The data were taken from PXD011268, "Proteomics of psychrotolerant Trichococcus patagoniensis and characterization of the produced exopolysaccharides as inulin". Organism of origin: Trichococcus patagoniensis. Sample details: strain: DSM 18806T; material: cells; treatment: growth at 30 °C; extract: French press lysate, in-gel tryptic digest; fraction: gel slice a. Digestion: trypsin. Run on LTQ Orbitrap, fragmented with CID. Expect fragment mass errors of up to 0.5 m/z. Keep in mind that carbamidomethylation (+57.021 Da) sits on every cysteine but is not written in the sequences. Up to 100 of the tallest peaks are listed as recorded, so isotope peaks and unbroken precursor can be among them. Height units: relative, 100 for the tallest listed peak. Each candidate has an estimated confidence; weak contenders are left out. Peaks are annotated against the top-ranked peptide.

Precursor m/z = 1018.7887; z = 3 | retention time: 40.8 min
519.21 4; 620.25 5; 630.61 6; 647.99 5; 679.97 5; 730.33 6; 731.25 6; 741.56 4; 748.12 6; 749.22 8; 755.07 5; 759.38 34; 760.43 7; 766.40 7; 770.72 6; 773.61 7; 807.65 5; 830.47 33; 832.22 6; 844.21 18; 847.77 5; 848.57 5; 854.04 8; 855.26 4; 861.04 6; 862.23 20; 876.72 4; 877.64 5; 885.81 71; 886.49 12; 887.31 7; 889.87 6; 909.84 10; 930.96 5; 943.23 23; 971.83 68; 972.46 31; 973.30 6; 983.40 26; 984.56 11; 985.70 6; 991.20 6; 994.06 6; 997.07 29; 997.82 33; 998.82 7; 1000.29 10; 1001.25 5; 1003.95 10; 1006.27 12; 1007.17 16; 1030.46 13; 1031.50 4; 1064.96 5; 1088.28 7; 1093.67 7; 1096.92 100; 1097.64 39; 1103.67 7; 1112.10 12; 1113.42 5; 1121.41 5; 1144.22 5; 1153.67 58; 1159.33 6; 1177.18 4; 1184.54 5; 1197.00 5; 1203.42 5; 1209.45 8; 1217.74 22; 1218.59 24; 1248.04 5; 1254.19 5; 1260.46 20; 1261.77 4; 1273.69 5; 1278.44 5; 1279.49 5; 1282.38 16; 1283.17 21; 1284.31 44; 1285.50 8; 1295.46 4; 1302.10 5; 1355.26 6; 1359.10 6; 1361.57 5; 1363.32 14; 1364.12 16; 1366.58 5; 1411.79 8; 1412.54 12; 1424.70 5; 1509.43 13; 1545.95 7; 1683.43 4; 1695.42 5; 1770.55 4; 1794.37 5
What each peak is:
- y20++, 1096.92
- y16++, 885.81
- y18++, 971.83
- y21++, 1153.67
- b11, 1284.31
- y7, 759.38
- y8, 830.47
- y9 or y17++, 943.23
- y22++, 1217.74
- b7, 862.23
- y12, 1260.46
- b7-H2O, 844.21
- b8-H2O or y19-NH3++, 1007.17
- y24++, 1364.12
- y23++, 1282.38
- b13, 1509.43
- y10, 1030.46
- y19-H2O++, 1006.27
- b25++, 1412.54
- b17-H2O++, 1003.95
- y24+++, 909.84
- y22-NH3++ or y22-H2O++, 1209.45
- b11 isotope, 1285.50
- b6, 749.22
- y7 isotope, 760.43
- b6-H2O, 731.25
- y11, 1159.33
- b5, 620.25
- y10 isotope, 1031.50
Possible identities:
1) TPEYQ[+0.9840]ELYSGDPQWVTESIAGM[+15.9949]AHDGR [very likely, 85%]
2) none of these [long shot, 15%]
Calculated mass: 3053.3349 Da; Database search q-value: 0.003; Source protein: Formate acetyltransferase (C8U37_10827, A0A2T5IKY9); Location: 309-335; Protein's organism: Trichococcus patagoniensis; Order not shown by the fragments: T1-E3, Y8-S9, G10-D11, P12-Q13, W14-V15, S18-I19, G21-D25, G26-R27